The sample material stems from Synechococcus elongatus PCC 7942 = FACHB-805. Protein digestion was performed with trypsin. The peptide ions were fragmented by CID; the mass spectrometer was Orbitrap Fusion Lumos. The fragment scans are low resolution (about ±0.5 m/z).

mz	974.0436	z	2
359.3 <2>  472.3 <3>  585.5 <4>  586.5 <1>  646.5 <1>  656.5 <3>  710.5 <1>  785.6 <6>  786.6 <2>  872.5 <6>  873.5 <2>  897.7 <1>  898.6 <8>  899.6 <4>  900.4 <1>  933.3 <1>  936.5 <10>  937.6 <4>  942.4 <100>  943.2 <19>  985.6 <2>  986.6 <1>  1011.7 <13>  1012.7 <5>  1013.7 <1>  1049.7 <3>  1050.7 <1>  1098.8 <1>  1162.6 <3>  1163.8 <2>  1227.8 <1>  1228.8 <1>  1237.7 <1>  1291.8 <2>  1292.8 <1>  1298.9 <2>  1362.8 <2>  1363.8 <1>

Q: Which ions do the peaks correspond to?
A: 359.3 b1, 472.3 b2, 585.5 b3, 586.5 b3 isotope, 656.5 b4, 710.5 y6, 785.6 b5, 786.6 b5 isotope, 898.6 b6, 899.6 b6 isotope, 936.5 y8, 937.6 y8 isotope, 1011.7 b7, 1012.7 b7 isotope, 1049.7 y9, 1050.7 y9 isotope, 1162.6 y10, 1163.8 y10 isotope, 1362.8 y12, 1363.8 y12 isotope

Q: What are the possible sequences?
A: (tmt)-ELLAELLPEAFAVM(ox)R
Confidence: 0.99
Alternative assignments: none found

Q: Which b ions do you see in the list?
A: b1, b2, b3, b4, b5, b6 and b7.

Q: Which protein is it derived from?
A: Protein translocase subunit SecA (secA, Q55357), residues 62 to 76.

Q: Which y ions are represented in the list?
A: y6, y8, y9, y10 and y12.

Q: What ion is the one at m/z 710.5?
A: m/z 710.5 is identified as y6, representing the last 6 residues (AFAVMR), charge 1+.